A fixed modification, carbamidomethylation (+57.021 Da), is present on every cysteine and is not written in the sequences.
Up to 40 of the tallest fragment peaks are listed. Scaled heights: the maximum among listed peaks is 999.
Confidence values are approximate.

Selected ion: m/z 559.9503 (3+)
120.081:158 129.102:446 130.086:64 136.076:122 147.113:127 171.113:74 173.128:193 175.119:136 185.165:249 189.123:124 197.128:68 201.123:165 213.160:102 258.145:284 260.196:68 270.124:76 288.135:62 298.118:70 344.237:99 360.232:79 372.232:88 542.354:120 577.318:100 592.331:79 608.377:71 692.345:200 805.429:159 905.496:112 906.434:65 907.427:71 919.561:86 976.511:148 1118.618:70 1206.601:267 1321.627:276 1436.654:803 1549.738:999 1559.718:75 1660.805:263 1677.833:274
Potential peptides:
* KLDDTEFRNPWTR: 98%
Modified residues: none
Formula: C74H112N22O23
Mass error: +1.2 ppm
Bonds covered: 6 of 12
Labelled peaks:
120.081 158 Imm-F
129.102 446 ?
130.086 64 ?
136.076 122 ?
147.113 127 ?
171.113 74 ?
173.128 193 ?
175.119 136 y1
185.165 249 ?
189.123 124 ?
197.128 68 ?
201.123 165 ?
213.160 102 ?
258.145 284 ?
260.196 68 ?
270.124 76 ?
288.135 62 ?
298.118 70 ?
344.237 99 ?
360.232 79 ?
372.232 88 ?
542.354 120 ?
577.318 100 ?
592.331 79 ?
608.377 71 ?
692.345 200 ?
805.429 159 ?
905.496 112 ?
906.434 65 ?
907.427 71 ?
919.561 86 ?
976.511 148 y7
1118.618 70 ?
1206.601 267 y9
1321.627 276 y10
1436.654 803 y11
1549.738 999 y12
1559.718 75 ?
1660.805 263 ?
1677.833 274 p

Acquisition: Sample: Nicotiana benthamiana. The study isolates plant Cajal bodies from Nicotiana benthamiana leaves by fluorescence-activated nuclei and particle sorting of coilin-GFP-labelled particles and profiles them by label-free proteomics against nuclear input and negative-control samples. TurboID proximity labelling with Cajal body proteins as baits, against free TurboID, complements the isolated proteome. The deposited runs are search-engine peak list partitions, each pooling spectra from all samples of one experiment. Sample conditions: material: leaf nuclear fractions and isolated Cajal bodies; extract: fluorescence-activated sorted nuclei and particles, crosslink reversed; method: label-free, Orbitrap Exploris 480, top20 HCD; pooled peak list. Proteolysis: trypsin. The peak lists were processed by MaxQuant, which moves fragments of known charge to their 1+ m/z.